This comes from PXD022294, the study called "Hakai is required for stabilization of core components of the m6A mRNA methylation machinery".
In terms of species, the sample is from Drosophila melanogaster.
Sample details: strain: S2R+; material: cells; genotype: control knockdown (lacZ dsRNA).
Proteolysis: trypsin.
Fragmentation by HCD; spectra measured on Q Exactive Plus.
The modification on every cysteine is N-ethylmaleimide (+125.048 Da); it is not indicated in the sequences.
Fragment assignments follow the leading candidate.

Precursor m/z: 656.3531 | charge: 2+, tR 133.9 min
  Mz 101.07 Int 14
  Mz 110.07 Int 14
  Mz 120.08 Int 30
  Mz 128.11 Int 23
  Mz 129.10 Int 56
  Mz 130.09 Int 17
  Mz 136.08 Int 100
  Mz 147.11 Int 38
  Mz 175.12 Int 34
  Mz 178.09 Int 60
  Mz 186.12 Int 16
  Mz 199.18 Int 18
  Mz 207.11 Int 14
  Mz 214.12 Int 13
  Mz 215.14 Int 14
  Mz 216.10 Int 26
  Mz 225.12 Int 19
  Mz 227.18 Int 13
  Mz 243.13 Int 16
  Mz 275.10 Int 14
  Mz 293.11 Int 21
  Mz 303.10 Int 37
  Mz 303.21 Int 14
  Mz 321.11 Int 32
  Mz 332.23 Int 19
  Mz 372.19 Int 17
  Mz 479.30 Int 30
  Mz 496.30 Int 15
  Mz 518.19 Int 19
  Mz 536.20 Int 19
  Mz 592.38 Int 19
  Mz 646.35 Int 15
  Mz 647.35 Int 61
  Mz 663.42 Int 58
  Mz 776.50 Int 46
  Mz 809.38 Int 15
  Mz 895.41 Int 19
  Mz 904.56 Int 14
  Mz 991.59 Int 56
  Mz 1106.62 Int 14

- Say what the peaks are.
  147.11	y1
332.23	y3
479.30	y4
592.38	y5
663.42	y6
776.50	y7
904.56	y8
991.59	y9
496.30	y9 2+
1106.62	y10
321.11	b2
536.20	b4
129.10	y1-H2O
130.09	y1-NH3
303.10	b2-H2O
518.19	b4-H2O
178.09	a1
293.11	a2
647.35	precursor-H2O 2+
186.12	internal GK
216.10	internal SQ
101.07	imm. Q
120.08	imm. F
136.08	imm. Y

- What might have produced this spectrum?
  [Acetyl]-YDSQIAIFGKK [fairly confident, 90%]

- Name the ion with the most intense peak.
  m/z 136.08 is due to imm. Y, that is, the immonium ion of tyrosine.